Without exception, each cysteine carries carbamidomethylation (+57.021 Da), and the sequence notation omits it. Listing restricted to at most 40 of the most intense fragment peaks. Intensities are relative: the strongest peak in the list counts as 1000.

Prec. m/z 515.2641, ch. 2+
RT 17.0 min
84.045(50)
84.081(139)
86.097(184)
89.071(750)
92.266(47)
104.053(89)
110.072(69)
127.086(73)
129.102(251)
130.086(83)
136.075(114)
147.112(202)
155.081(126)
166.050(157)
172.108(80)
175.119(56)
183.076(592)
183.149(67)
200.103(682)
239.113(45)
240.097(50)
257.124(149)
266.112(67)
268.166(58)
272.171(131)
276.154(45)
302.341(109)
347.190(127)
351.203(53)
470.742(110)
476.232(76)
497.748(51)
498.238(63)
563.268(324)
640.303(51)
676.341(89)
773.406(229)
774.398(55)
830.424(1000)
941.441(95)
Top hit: AQGPLSEAEK - firm
Modified residues: none
Share of listed intensity explained: 72%
Source protein: Dynamin GTPase (QR46_4229, A0A132NNZ5)
Location: 629-638
Organism: Giardia duodenalis
Order not fixed by the main ion series: A1-Q2
Peak labels: 830.424 y8; 200.103 b2; 183.076 b2-NH3; 563.268 y5; 129.102 y1-H2O; 773.406 y7; 147.112 y1; 86.097 imm(L/I); 257.124 b3; 84.081 imm(K-NH3); 347.190 y3; 155.081 internal GP; 470.742 y9-H2O++; 941.441 y9-NH3; 676.341 y6; 130.086 y1-NH3; 172.108 a2; 476.232 y4; 127.086 internal GP-CO; 268.166 internal GPL; 84.045 imm(E-H2O); 240.097 b3-NH3; 276.154 y2; 239.113 b3-H2O

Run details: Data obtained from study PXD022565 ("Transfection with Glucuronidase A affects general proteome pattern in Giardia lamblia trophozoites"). The sample material stems from Giardia duodenalis assemblage B. Trophozoite pellets lysed in 8 M urea, reduced, alkylated, acetone precipitated, trypsin digested; 500 ng injected in triplicate on EASY-nLC 1000 C18 60 min gradient, Q Exactive HF, top-15 data-dependent acquisition. Recorded for this sample: strain: WBC6; material: trophozoites; genotype: wild type (untransfected); medium: modified TYI-S-33. Protease for the digest: trypsin. Recorded with HCD fragmentation (instrument: Q Exactive HF).